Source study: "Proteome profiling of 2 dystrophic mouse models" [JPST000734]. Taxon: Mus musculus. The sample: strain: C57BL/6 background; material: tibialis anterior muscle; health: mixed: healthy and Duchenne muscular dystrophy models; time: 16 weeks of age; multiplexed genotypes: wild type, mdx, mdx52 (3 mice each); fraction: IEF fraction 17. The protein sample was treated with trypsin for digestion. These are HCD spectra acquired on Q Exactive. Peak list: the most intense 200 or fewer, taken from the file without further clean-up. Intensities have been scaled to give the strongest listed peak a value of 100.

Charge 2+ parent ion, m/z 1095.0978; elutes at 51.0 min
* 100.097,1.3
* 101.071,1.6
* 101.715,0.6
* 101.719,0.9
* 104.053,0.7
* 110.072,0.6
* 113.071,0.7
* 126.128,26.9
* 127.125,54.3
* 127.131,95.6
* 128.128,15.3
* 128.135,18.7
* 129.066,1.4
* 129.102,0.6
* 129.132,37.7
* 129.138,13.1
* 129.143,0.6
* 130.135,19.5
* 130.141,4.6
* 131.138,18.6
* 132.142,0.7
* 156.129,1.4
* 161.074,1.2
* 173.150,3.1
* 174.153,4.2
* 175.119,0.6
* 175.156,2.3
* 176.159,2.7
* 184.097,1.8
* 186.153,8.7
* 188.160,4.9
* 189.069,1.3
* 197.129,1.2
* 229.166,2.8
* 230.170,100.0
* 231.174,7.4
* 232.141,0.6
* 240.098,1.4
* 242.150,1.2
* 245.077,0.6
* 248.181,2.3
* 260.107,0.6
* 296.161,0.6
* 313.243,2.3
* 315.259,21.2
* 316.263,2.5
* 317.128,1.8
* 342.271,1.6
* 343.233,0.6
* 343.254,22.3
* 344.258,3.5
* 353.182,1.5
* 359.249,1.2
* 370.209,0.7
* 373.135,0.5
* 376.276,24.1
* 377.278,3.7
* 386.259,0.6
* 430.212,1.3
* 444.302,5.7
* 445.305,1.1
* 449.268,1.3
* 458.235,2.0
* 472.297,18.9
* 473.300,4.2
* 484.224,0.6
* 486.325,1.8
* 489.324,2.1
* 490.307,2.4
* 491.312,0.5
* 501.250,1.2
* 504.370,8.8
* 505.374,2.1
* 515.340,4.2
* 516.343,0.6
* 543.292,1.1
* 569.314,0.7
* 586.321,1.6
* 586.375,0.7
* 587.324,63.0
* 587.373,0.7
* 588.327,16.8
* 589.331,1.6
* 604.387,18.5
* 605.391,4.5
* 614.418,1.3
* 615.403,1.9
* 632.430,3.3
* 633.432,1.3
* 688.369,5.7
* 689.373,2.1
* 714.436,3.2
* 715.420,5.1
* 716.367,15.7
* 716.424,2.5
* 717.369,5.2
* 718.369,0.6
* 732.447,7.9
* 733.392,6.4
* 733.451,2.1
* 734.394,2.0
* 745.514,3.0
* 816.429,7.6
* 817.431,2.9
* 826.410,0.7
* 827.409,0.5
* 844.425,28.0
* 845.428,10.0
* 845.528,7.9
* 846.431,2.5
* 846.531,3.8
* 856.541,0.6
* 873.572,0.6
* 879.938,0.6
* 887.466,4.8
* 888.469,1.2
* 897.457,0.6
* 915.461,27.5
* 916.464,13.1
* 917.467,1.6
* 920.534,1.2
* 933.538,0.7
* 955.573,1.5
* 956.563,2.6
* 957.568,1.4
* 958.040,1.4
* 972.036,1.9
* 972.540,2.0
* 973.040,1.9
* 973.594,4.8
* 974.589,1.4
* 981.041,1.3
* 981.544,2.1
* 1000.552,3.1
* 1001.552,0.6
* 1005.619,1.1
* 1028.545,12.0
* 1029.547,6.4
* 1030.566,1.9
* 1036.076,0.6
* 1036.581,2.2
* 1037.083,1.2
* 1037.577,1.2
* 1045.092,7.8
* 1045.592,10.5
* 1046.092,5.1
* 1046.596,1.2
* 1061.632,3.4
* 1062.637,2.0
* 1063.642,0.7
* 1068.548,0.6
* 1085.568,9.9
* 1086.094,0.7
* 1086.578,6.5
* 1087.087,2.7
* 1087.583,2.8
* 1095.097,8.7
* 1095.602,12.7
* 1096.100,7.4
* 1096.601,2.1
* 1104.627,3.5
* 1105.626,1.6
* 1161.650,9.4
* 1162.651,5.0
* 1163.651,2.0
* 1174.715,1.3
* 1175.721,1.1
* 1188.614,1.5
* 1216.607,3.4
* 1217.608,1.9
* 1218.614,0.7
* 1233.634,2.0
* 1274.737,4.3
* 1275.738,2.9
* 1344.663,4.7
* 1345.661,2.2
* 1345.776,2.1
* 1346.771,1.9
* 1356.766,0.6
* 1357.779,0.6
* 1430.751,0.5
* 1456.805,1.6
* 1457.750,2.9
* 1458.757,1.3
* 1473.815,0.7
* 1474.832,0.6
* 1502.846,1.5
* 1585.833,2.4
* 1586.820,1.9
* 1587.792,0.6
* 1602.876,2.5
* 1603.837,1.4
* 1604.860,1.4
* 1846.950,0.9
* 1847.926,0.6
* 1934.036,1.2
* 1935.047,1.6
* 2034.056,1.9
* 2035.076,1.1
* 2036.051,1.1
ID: [TMT6plex]-IEDEQALGMQLQK[Succinyl]K[TMT6plex]
Estimated probability: 90%
Mods: a TMT 6/10/11-plex tag on the N-terminus, succinylation on K13 and a TMT 6/10/11-plex tag on K14
Cleavages seen: 13 of 13
Labelled peaks:
immonium Q: 101.071
immonium M: 104.053
reporter ion: 126.128
reporter ion: 127.125
reporter ion: 127.131
reporter ion: 128.128
reporter ion: 128.135
reporter ion: 129.132
reporter ion: 129.138
reporter ion: 129.143
reporter ion: 130.135
reporter ion: 130.141
reporter ion: 131.138
reporter ion iso1: 132.142
int(GM-CO): 161.074
int(GM): 189.069
whole tag: 230.170
whole tag iso1: 231.174
int(QL): 242.150
int(ED): 245.077
int(MQ): 260.107
a1: 315.259
a1 iso1: 316.263
int(GMQ): 317.128
b1: 343.254
b1 iso1: 344.258
y1-NH3: 359.249
int(QLQ): 370.209
int(DEQ): 373.135
y1: 376.276
y1 iso1: 377.278
int(LGMQ): 430.212
a2: 444.302
a2 iso1: 445.305
b2: 472.297
b2 iso1: 473.300
int(MQLQ): 501.250
b3-H2O: 569.314
y2-H2O: 586.375
b3: 587.324
b3 iso1: 588.327
b3 iso2: 589.331
y2: 604.387
y2 iso1: 605.391
a4: 688.369
a4 iso1: 689.373
y3-H2O: 714.436
y3-NH3: 715.420
b4: 716.367
y3-NH3 iso1: 716.424
b4 iso1: 717.369
b4 iso2: 718.369
y3: 732.447
y3 iso1: 733.451
a5: 816.429
a5 iso1: 817.431
b5-H2O: 826.410
b5-H2O iso1: 827.409
b5: 844.425
b5 iso1: 845.428
y4: 845.528
b5 iso2: 846.431
y4 iso1: 846.531
a6: 887.466
a6 iso1: 888.469
b6-H2O: 897.457
b6: 915.461
b6 iso1: 916.464
b6 iso2: 917.467
y5-NH3: 956.563
y5-NH3 iso1: 957.568
y5: 973.594
y5 iso1: 974.589
a7: 1000.552
a7 iso1: 1001.552
b7: 1028.545
b7 iso1: 1029.547
b8-NH3: 1068.548
b8: 1085.568
parent-H2O++: 1086.094
b8 iso1: 1086.578
b8 iso2: 1087.583
parent++: 1095.097
parent++ iso1: 1095.602
parent++ iso2: 1096.100
parent++ iso3: 1096.601
y6: 1104.627
y6 iso1: 1105.626
y7: 1161.650
y7 iso1: 1162.651
y7 iso2: 1163.651
a9: 1188.614
b9: 1216.607
b9 iso1: 1217.608
b9 iso2: 1218.614
y8: 1274.737
y8 iso1: 1275.738
b10: 1344.663
b10 iso1: 1345.661
y9: 1345.776
y9 iso1: 1346.771
y10-NH3: 1456.805
b11: 1457.750
b11 iso1: 1458.757
y11: 1602.876
y13: 1846.950